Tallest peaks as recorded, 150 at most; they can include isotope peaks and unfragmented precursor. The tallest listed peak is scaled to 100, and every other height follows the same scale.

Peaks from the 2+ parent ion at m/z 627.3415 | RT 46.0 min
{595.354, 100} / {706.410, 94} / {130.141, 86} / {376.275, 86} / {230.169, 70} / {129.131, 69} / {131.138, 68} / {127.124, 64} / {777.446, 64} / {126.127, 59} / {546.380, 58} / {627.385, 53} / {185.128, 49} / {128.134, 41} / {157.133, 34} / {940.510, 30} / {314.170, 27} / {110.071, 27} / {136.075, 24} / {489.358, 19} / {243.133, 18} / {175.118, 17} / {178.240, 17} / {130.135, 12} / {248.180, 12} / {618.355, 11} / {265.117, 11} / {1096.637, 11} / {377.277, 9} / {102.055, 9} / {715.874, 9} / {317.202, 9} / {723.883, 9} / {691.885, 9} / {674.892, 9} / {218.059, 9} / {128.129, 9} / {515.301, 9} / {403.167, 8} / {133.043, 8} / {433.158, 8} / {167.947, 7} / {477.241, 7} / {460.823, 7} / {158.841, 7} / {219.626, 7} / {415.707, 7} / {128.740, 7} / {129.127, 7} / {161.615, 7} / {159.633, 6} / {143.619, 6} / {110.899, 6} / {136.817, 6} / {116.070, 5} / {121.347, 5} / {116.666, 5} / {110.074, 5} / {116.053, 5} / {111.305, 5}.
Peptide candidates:
1. ALEYAC[Carbamidomethyl]GIK[TMT6plex]	99%
Modified residues: carbamidomethylation on C6 and a TMT 6/10/11-plex tag on K9
Chemical formula: C53[13C]4H93N12[15N]O16S
Calculated monoisotopic mass: 1252.6688 Da
Error: -0.3 ppm
Cleavages seen: 7 of 8
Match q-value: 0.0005
Protein: Phospholysine phosphohistidine inorganic pyrophosphate phosphatase (LHPP, A0ABI7WQA4)
Position in protein: 175-183
Species: Felis catus
Observed mass: 1252.668 Da
Explained peaks: 376.275 y1; 489.358 y2; 546.380 y3; 706.410 y4; 777.446 y5; 940.510 y6; 185.128 b2; 314.170 b3; 157.133 a2; 218.059 internal C[Carbamidomethyl]G; 243.133 internal LE; 102.055 imm(E); 133.043 imm(C(cam)); 136.075 imm(Y); 230.169 cleaved tag; 126.127 reporter; 127.124 reporter; 128.129 reporter; 128.134 reporter; 129.127 reporter; 129.131 reporter; 130.135 reporter; 130.141 reporter; 131.138 reporter; 377.277 y1 M+1

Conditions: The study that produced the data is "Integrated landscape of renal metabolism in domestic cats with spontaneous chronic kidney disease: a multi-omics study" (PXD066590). Taxon: Felis catus. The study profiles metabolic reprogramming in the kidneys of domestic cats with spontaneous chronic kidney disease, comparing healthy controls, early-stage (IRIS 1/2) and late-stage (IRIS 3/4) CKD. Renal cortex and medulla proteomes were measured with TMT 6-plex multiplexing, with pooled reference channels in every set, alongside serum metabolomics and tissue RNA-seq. Sample conditions: material: kidney cortex. Enzyme used for proteolysis: trypsin. Which instrument? Orbitrap Fusion Lumos.